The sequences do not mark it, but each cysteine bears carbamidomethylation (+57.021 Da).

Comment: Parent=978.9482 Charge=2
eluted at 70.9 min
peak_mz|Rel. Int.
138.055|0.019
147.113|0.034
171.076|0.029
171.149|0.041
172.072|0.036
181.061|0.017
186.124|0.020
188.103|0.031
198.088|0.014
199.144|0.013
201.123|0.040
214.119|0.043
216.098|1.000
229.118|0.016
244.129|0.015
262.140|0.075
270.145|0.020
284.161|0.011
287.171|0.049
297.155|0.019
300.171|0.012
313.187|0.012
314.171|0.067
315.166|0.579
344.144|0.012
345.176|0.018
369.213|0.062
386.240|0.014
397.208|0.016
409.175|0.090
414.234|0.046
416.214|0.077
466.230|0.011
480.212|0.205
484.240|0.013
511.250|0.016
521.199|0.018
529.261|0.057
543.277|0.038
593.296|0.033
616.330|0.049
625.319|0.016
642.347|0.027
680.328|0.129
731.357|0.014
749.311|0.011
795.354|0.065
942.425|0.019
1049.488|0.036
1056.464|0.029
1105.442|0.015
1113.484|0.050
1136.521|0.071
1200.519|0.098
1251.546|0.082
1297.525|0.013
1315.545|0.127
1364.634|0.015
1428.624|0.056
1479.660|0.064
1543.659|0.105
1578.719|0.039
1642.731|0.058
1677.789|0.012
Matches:
1. TNVVDLDSGNFDSIAM[+15.9949]DK 0.99
Modified residues: oxidation on M16
Calculated mass: 1955.8782 Da
Share of listed intensity explained: 93%
Cleavages seen: 16 of 17
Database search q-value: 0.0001
Precursor neutral mass: 1955.882 Da
Fragment matches: 147.113 y1, 171.149 int VV-CO, 172.072 int GN, 186.124 int NV-CO, 188.103 a2, 198.088 b2-H2O, 199.144 int VV, 201.123 int SI, 214.119 int NV, 216.098 b2, 229.118 int DL, 244.129 y2-H2O, 262.140 y2, 287.171 a3, 297.155 b3-H2O, 313.187 int NVV, 314.171 int VVD, 315.166 b3, 344.144 int DLD, 345.176 y3-CH4SO, 386.240 a4, 397.208 b4-NH3, 409.175 y3, 414.234 b4, 416.214 y4-CH4SO, 480.212 y4, 511.250 b5-H2O, 529.261 b5, 593.296 y5, 616.330 y6-CH4SO, 625.319 b6-NH3, 642.347 b6, 680.328 y6, 731.357 y7-CH4SO, 795.354 y7, 942.425 y8, 1049.488 y10-CH4SO, 1056.464 y9, 1113.484 y10, 1136.521 y11-CH4SO, 1200.519 y11, 1251.546 y12-CH4SO, 1297.525 y12-H2O, 1315.545 y12, 1364.634 y13-CH4SO, 1428.624 y13, 1479.660 y14-CH4SO, 1543.659 y14, 1578.719 y15-CH4SO, 1642.731 y15, 1677.789 y16-CH4SO

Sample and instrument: Enzyme: trypsin. Acquired on Q Exactive.